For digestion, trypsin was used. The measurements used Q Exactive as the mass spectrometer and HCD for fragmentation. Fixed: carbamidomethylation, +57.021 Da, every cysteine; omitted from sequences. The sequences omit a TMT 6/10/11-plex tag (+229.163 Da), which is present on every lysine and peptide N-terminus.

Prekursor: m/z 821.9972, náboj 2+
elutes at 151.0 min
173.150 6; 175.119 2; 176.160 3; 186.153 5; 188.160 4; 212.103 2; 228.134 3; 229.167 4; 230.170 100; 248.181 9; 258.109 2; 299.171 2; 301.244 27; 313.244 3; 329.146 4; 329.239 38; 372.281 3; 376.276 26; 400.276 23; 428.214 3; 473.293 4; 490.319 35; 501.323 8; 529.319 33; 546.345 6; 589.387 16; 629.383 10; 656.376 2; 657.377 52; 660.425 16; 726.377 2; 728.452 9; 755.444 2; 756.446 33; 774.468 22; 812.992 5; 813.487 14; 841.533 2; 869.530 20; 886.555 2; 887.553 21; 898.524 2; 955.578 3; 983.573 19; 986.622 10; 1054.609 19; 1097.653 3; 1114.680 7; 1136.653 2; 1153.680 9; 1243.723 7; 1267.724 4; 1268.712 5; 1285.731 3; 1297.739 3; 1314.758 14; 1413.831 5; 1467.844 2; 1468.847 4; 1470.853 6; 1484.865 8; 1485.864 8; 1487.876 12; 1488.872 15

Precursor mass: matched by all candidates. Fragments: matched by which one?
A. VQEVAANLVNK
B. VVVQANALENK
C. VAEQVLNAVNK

C fits best.

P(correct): 0.99
What each peak is:
228.134,QV internal
230.170,intact tag
258.109,EQ internal
299.171,LNA internal
301.244,a1
329.146,AEQ internal
329.239,b1
372.281,a2
376.276,y1
400.276,b2
428.214,AEQV internal
473.293,y2-NH3
490.319,y2
501.323,a3
529.319,b3
589.387,y3
629.383,a4
657.377,b4
660.425,y4
728.452,a5
756.446,b5
774.468,y5
812.992,p-H2O++
813.487,p-NH3++
841.533,a6
869.530,b6
887.553,y6
955.578,a7
983.573,b7
986.622,y7
1054.609,b8
1097.653,y8-NH3
1114.680,y8
1136.653,b9-NH3
1153.680,b9
1243.723,y9
1267.724,b10
1297.739,y10-NH3
1314.758,y10